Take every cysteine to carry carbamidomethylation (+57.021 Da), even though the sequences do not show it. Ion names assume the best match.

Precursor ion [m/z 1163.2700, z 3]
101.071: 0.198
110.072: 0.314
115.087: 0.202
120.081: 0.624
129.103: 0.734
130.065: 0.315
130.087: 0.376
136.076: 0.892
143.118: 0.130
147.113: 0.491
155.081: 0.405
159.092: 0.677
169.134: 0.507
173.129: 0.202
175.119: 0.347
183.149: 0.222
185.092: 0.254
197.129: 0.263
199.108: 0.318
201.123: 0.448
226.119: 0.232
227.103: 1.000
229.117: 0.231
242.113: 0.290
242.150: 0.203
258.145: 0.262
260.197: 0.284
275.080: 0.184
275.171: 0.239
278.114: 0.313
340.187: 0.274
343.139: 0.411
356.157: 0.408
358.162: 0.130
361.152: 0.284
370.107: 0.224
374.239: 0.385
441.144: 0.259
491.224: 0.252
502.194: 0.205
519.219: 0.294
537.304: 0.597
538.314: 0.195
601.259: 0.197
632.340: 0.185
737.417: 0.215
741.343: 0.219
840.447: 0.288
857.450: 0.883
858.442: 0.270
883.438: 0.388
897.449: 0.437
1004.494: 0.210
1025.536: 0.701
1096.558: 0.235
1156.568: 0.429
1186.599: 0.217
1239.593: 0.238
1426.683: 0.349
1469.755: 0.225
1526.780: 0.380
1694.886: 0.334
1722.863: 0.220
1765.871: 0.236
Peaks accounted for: 147.113 = y1, 275.171 = y2, 632.340 = y5, 857.450 = y7, 1025.536 = y9, 1096.558 = y10, 1426.683 = y14, 1765.871 = y17, 883.438 = y17++, 229.117 = b2, 358.162 = b3, 1156.568 = b9, 1469.755 = b12, 1526.780 = b13, 129.103 = y1-H2O, 130.087 = y1-NH3, 258.145 = y2-NH3, 201.123 = a2, 340.187 = internal PEI, 101.071 = imm. Q, 159.092 = imm. W
Best candidate: DLEWVERLDVTLGPVPEIGGSEAPAPQNKDQK - very likely
Theoretical neutral mass: 3486.7631 Da; Mass error: +7.2 ppm; Explained intensity: 37%; Cleavages seen: 13 of 31; Organism: Homo sapiens; Measured neutral mass: 3486.788 Da
Probably mixed in: SSWVM(ox)TCAYAPSGNYVACGGLDNICSIYNLK [z=3] - 260.197 = y2, 361.152 = b3, 374.239 = y3, 537.304 = y4, 737.417 = y6, 897.449 = y7

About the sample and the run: Species: Homo sapiens. Recorded for this sample: material: peripheral blood mononuclear cells; treatment: inflammatory stimulation plus dexamethasone; extract: nuclear proteins; method: Q Exactive LC-MS/MS. Digest: trypsin. Fragmentation: HCD.